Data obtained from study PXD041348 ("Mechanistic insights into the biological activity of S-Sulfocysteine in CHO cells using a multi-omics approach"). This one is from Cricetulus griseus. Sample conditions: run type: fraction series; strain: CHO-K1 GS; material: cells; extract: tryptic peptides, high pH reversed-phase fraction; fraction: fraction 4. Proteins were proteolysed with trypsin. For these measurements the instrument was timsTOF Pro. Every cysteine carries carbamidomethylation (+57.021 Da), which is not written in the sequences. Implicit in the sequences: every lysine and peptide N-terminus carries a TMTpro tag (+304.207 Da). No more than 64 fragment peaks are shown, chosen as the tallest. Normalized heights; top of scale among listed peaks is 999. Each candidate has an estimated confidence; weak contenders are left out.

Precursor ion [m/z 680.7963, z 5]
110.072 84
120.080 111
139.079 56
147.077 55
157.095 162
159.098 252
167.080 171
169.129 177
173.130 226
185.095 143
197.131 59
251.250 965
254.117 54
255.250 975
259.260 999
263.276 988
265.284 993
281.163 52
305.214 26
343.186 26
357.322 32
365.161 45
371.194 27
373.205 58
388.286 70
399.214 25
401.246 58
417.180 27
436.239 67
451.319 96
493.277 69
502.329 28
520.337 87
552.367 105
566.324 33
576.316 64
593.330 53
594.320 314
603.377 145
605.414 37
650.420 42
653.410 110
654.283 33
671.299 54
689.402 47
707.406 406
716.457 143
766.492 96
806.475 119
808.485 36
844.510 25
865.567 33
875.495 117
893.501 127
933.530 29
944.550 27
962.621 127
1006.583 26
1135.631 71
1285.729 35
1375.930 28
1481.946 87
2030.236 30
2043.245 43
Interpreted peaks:
451.319 y1
552.367 y2
653.410 y3
766.492 y4
865.567 y5
962.621 y6
1481.946 y8
493.277 b2
594.320 b3
707.406 b4
806.475 b5
893.501 b6
1006.583 b7
1135.631 b8
576.316 b3-H2O
689.402 b4-H2O
875.495 b6-H2O
566.324 a3
371.194 int. PSSV
716.457 int. SKPV
305.214 cleaved tag
Peptide call: MGTLVSLEPSSVANDISKPVLTTK
P(correct): 99%
Modifications: only the fixed ones | Precursor mass error: -1.9 ppm | Matched intensity: 23% | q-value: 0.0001 | Neutral mass: 3398.945 Da